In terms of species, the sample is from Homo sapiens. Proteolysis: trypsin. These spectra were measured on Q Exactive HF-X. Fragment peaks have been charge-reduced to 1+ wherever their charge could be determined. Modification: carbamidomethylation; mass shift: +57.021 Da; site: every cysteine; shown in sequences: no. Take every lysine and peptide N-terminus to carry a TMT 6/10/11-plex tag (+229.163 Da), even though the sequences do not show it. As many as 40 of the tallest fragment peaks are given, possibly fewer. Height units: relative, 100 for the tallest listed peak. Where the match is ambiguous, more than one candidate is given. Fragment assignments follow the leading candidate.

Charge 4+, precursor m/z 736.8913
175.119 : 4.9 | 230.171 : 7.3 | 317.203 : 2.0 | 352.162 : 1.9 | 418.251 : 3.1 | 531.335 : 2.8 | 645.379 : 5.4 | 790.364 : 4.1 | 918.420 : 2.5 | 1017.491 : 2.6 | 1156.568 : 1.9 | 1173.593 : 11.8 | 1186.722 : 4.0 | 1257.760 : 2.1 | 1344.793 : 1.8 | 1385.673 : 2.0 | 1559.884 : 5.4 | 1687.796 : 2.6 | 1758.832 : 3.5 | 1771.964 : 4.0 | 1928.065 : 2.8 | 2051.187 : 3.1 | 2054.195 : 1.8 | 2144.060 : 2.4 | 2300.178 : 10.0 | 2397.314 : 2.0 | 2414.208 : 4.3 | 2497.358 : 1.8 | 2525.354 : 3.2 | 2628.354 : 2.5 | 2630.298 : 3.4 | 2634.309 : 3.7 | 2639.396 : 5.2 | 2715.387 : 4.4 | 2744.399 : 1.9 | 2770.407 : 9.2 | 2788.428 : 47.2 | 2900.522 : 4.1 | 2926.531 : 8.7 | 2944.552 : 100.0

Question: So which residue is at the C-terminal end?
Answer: Arginine (R).

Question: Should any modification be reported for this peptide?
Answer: No, there is none to report.

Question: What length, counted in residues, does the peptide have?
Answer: Peptide length = 24 residues.

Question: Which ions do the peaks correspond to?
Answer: 175.119: y1 +R, 790.364: y8, 918.420: y9 +Q, 1017.491: y10 +V, 1173.593: y11 +R, 1385.673: y13 +PD, 1687.796: y16 +STN, 1758.832: y17 +A, 2300.178: y20 +PSK, 2414.208: y21 +N, 2628.354: y23 +TI, 317.203: b1 +S, 418.251: b2 +T, 531.335: b3 +I, 645.379: b4 +N, 1186.722: b7 +PSK, 1257.760: b8 +A, 1344.793: b9 +S, 1559.884: b11 +TN, 1771.964: b13 +PD, 1928.065: b14 +R, 2397.314: b20, 2525.354: b21 +Q, 2639.396: b22 +N, 1156.568: y11-NH3, 2497.358: a21, 2944.552: parent, 230.171: whole tag

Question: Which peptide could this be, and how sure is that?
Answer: STINPSKASTNPDRVQGAGGQNMR, confident

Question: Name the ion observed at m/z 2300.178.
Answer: The signal at m/z 2300.178 is annotated y20: the last 20 residues (PSKASTNPDRVQGAGGQNMR), charge 1+.

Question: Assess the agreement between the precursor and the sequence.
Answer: The error is +0.4 ppm, given a calculated m/z of 736.8910.